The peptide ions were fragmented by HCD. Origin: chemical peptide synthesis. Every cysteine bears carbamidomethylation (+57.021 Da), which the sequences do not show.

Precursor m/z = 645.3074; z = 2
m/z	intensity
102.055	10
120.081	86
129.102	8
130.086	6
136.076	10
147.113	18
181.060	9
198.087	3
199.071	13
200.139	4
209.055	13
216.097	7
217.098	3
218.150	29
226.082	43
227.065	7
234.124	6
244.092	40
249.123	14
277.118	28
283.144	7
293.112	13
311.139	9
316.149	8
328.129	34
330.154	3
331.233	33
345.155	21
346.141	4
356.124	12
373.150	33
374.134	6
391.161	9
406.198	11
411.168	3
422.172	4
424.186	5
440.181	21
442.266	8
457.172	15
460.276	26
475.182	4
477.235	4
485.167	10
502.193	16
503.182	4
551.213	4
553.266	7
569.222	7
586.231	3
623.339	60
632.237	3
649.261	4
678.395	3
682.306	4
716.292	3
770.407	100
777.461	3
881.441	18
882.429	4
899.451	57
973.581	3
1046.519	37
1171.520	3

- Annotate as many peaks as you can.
  102.06 → a1
120.08 → immonium F
129.10 → y1-H2O
130.09 → y1-NH3
136.08 → immonium Y
147.11 → y1
200.14 → y2-H2O
216.10 → a2
218.15 → y2
226.08 → b2-H2O
227.07 → b2-NH3
244.09 → b2
249.12 → internal FE-CO
277.12 → internal FE
283.14 → internal FY-CO
293.11 → internal YE
311.14 → internal FY
331.23 → y3
373.15 → b3-H2O
374.13 → b3-NH3
391.16 → b3
406.20 → internal YEL
422.17 → internal EFY-H2O
424.19 → internal FEF
440.18 → internal EFY
442.27 → y4-H2O
460.28 → y4
477.24 → internal YELA
502.19 → b4-H2O
503.18 → b4-NH3
553.27 → internal FYEL
569.22 → internal EFYE
623.34 → y5
649.26 → b5-H2O
770.41 → y6
881.44 → y7-H2O
882.43 → y7-NH3
899.45 → y7
1046.52 → y8

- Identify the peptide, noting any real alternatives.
  ENFEFYELAK
Estimated probability: 0.99